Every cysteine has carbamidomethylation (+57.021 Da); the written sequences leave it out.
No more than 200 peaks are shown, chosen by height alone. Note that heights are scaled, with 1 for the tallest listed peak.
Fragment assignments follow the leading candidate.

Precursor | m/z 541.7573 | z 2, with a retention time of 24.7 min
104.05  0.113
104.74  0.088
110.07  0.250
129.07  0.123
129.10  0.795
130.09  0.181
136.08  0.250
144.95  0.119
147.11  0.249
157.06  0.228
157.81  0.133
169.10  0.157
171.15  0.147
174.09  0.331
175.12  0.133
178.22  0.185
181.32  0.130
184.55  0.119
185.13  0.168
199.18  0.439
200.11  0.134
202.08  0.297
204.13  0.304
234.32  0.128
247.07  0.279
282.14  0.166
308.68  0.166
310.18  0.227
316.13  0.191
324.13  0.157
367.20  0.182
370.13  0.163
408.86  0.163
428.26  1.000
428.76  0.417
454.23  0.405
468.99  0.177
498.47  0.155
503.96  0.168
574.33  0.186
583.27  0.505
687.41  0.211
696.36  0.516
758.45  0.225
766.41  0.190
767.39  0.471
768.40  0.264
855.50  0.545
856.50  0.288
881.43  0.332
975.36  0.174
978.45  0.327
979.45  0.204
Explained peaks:
y1 +K: 147.11
y2 +G: 204.13
y3 +Y: 367.20
y4 +S: 454.23
y5 +E: 583.27
y6 +L: 696.36
y7 +A: 767.39
y8 +N: 881.43
b2 +NS: 202.08
b3 +N: 316.13
y1-18: 129.10
y1-17: 130.09
b4-17: 370.13
a2: 174.09
Y immonium: 136.08
y7+i: 768.40
Candidates:
1. NSNALESYGK	0.99
PTMs: none; Share of listed intensity explained: 40%; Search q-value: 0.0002; From protein: histidine kinase (Fjoh_0560, A5FMH3); Residues: 272-281; Organism: Flavobacterium johnsoniae; Order taken from the database: N1-S2
Probably mixed in: ILPALKNNAK (2+), giving y5 574.33, y6 687.41, y7 758.45, y8 855.50

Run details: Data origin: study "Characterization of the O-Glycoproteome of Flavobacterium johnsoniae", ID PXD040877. This one is from Flavobacterium johnsoniae UW101. Conditions of this sample: strain: UW101; extract: SDS-PAGE gel bands, trypsin digest. The sample was digested using trypsin. Instrument used: Orbitrap Fusion Lumos.